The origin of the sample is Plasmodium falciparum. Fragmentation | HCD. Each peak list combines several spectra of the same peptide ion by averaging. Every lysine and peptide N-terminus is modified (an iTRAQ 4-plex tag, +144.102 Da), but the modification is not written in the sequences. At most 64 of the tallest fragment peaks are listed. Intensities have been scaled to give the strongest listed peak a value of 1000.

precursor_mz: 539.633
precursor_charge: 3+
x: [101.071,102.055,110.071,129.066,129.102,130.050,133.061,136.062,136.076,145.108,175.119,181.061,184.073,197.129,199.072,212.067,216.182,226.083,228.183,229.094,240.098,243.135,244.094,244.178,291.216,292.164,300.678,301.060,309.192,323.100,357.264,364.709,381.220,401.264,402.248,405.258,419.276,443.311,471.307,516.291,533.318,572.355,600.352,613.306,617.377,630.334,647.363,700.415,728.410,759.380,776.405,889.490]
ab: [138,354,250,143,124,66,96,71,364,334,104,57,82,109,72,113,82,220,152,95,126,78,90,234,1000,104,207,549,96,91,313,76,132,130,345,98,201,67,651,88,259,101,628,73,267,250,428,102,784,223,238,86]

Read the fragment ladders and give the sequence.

Precursor: m/z 539.633; charge: 3+; neutral mass: 1615.877 Da.

y series, reading in from the C-terminus, initial value water plus a proton (19.018):
y1 291.216: +272.198 = K(+144.10)
y2 419.276: +128.060 = Q
y3 533.318: +114.042 = N
y4 647.363: +114.045 = N
y5 776.405: +129.042 = E
y6 889.490: +113.085 = L/I
What remains between the final y ion and the whole peptide (MH+)? 727.39 = a gap of unknown composition

b-ion ladder, read starting at the N-terminus, from a single proton (1.007):
b1 244.178: +243.171 = V with the terminal +144.10
b2 357.264: +113.086 = L/I
b3 471.307: +114.043 = N
b4 600.352: +129.045 = E
b5 728.410: +128.058 = Q

The matched peptide is VLNEQLENNQK, calculated mass 1615.877 Da. Note that the steps do not separate L from I.

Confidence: high
Fragment matches: y1 = 291.216 | b5 = 728.410 | b3 = 471.307 | b4 = 600.352 | y4 = 647.363 | Imm-E = 102.055 | y2-NH3 = 402.248 | intact tag = 145.108 | b2 = 357.264 | y3 = 533.318 | y4-NH3 = 630.334 | y5 = 776.405 | b1 = 244.178 | y5-NH3 = 759.380 | int NE-H2O = 226.083 | y2 = 419.276 | Imm-Q = 101.071 | y2-H2O = 401.264 | a5 = 700.415 | a4 = 572.355 | int NN = 229.094 | int NE = 244.094 | y3-NH3 = 516.291 | y6 = 889.490 | a1 = 216.182 | int LE = 243.135 | a3 = 443.311